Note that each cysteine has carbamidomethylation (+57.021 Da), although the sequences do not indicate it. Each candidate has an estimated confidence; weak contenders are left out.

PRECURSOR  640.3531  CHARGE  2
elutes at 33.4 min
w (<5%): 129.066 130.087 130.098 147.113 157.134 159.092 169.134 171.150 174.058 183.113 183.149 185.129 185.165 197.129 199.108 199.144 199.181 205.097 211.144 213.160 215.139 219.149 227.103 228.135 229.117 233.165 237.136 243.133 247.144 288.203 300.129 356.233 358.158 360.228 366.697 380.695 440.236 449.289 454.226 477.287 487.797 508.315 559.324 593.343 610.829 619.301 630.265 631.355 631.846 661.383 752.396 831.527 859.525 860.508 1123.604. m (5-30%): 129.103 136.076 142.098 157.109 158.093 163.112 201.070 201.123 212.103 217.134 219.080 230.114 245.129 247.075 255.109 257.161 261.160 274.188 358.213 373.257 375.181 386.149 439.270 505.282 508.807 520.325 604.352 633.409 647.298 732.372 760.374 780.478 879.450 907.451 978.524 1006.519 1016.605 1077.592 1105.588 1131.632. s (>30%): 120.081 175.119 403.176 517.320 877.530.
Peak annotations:
| m/z | ion |
|---|---|
| 175.119 | y1 |
| 877.530 | y7 |
| 517.320 | y8^2+ |
| 120.081 | imm(F) |
| 403.176 | b3 |
| 907.451 | b7 |
| 508.807 | y8-17^2+ |
| 1006.519 | b8 |
| 158.093 | y1-17 |
| 257.161 | y2-17 |
| 978.524 | a8 |
| 245.129 | int(PF) |
| 1077.592 | a9 |
| 633.409 | y5 |
| 358.213 | int(PFL) |
| 520.325 | y4 |
| 780.478 | y6 |
| 375.181 | a3 |
| 217.134 | int(PF-28) |
| 879.450 | a7 |
| 386.149 | b3-17 |
| 247.075 | b2 |
| 505.282 | int(PFLF) |
| 157.109 | y1-18 |
| 1131.632 | y9-17 |
| 1105.588 | b9 |
| 439.270 | y7^2+ |
| 274.188 | y2 |
| 219.080 | a2 |
| 261.160 | int(FL) |
| 1016.605 | y8-17 |
| 647.298 | b5 |
| 373.257 | y3 |
| 604.352 | int(PFLFV) |
| 631.846 | precursor-17^2+ |
| 454.226 | b7^2+ |
| 860.508 | y7-17 |
| 247.144 | int(FV) |
| 171.150 | int(VV-28) |
| 199.144 | int(VV) |
| 356.233 | y3-17 |
| 233.165 | int(FL-28) |
| 219.149 | int(FV-28) |
| 380.695 | b6^2+ |
| 360.228 | int(LFV) |
| 619.301 | a5 |
Peptide call: MDRPFLFVVR (0.99)
Modified residues: none; Chemical formula: C60H94N16O13S; Matched intensity: 76%; Backbone bonds with an ion: 8 of 9; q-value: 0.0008; Source protein: Plasminogen activator inhibitor 1 (SERPINE1, P05121); Location: 377-386; Precursor neutral mass: 1278.692 Da; Termini: one end was not made by the enzyme; Residues the ladder does not order: M1-D2

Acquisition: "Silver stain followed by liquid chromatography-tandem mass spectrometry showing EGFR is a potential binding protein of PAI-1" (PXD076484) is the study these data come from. In terms of species, the sample is from Homo sapiens. Sample details: strain: Panc-1; material: pancreatic ductal adenocarcinoma cells; treatment: pull-down with bait Flag-PAI-1; extract: anti-Flag immunoprecipitate. The protease used was trypsin. Precursors were fragmented using HCD; instrument: Q Exactive Plus.